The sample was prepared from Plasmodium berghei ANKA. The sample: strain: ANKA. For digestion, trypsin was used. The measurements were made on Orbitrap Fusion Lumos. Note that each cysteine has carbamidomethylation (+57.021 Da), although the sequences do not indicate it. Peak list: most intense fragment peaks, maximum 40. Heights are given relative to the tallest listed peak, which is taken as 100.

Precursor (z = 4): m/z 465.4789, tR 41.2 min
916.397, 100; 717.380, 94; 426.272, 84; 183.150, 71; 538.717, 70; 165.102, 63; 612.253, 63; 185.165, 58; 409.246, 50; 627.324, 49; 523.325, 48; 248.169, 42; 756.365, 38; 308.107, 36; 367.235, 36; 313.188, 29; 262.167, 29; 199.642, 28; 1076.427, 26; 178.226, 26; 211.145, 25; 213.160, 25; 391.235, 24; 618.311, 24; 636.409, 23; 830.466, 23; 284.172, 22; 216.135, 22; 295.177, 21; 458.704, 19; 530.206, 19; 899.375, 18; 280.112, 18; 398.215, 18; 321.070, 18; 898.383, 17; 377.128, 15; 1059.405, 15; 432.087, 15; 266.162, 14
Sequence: SKPIPIFCCETQNHK
Posterior probability: 99%
Chemical formula: C80H127N23O24S2 | Mass error: -0.0 ppm | Backbone bonds with an ion: 11 of 14 | From protein: glutamate synthase (NADH) (PBANKA_1009500, A0A509AMP0) | Observed mass: 1857.886 Da | Residues whose order the peaks leave open: S1-K2, T11-Q12, H14-K15
Peak annotations:
m/z 916.397: y7
m/z 426.272: b4
m/z 183.150: int PI-CO
m/z 538.717: y8++
m/z 612.253: y9++
m/z 409.246: b4-NH3
m/z 627.324: y5
m/z 523.325: b5
m/z 756.365: y6
m/z 308.107: int FC
m/z 313.188: b3
m/z 262.167: b5++
m/z 1076.427: y8
m/z 211.145: int PI
m/z 636.409: b6
m/z 284.172: y2
m/z 216.135: b2
m/z 295.177: b3-H2O
m/z 458.704: y7++
m/z 530.206: y8-NH3++
m/z 899.375: y7-NH3
m/z 280.112: int FC-CO
m/z 398.215: y3
m/z 321.070: int CC
m/z 898.383: y7-H2O
m/z 1059.405: y8-NH3
m/z 266.162: y2-H2O